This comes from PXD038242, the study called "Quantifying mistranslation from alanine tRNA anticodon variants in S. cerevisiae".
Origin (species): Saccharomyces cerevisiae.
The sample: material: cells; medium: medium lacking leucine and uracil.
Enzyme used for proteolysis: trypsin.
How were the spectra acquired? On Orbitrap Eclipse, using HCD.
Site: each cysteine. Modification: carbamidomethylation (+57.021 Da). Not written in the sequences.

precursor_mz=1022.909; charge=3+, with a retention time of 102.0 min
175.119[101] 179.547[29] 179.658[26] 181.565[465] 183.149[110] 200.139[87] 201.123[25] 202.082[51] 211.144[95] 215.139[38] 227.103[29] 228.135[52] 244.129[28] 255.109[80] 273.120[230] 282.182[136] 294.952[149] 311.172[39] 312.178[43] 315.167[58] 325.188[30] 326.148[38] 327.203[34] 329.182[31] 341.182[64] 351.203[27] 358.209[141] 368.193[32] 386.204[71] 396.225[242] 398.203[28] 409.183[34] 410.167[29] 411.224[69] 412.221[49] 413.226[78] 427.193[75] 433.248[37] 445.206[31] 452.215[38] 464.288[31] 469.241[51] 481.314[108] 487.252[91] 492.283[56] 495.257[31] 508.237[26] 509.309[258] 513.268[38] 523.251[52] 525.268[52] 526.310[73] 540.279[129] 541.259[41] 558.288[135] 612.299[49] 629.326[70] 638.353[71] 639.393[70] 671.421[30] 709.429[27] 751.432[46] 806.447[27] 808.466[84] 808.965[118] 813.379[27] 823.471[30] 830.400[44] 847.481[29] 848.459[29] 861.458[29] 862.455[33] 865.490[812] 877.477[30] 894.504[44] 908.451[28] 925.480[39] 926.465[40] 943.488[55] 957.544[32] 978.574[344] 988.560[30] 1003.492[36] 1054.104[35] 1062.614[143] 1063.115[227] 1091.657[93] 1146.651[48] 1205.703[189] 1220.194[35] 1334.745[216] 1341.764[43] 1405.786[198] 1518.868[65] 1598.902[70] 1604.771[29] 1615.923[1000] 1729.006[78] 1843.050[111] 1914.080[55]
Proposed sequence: ASNITAANSLPLANLPLAENILPEIITHR (very strong)
PTMs: none | Matched intensity: 79% | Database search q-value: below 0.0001 | Organism: Saccharomyces cerevisiae | Neutral mass: 3065.705 Da | Residues whose order the peaks leave open: A1-N3, N8-S9, P11-L12, P23-E24
Peak labels: 175.119 is y_1, 183.149 is LP-CO internal, 200.139 is NI-CO internal, 201.123 is SL internal, 202.082 is SN internal, 211.144 is LP internal, 215.139 is IT internal, 227.103 is PE internal, 228.135 is NI internal, 244.129 is TAA internal, 255.109 is b_3-H2O, 273.120 is b_3, 282.182 is PLA internal, 311.172 is NIT-H2O internal, 312.178 is y_2, 315.167 is SNI internal, 325.188 is NLP internal, 329.182 is NIT internal, 358.209 is a_4, 368.193 is b_4-H2O, 386.204 is b_4, 396.225 is PLAN internal, 411.224 is PLAE internal, 412.221 is NSLP internal, 413.226 is y_3, 433.248 is y_7^2, 469.241 is b_5-H2O, 487.252 is b_5, 509.309 is PLANL internal, 525.268 is PLAEN internal, 526.310 is y_4, 540.279 is b_6-H2O, 541.259 is b_6-NH3, 558.288 is b_6, 612.299 is b_7-NH3, 629.326 is b_7, 638.353 is PLAENI internal, 639.393 is y_5, 808.466 is y_14^2, 808.965 is y_14^2 iso1, 813.379 is b_9-NH3, 830.400 is b_9, 847.481 is y_7-H2O, 848.459 is y_7-NH3, 865.490 is y_7, 925.480 is b_10-H2O, 926.465 is b_10-NH3, 943.488 is b_10, 957.544 is y_17^2, 978.574 is y_8, 1054.104 is y_19-NH3^2, 1062.614 is y_19^2, 1063.115 is y_19^2 iso1, 1091.657 is y_9, 1205.703 is y_10, 1334.745 is y_11, 1405.786 is y_12, 1518.868 is y_13, 1598.902 is y_14-NH3, 1615.923 is y_14, 1729.006 is y_15, 1843.050 is y_16, 1914.080 is y_17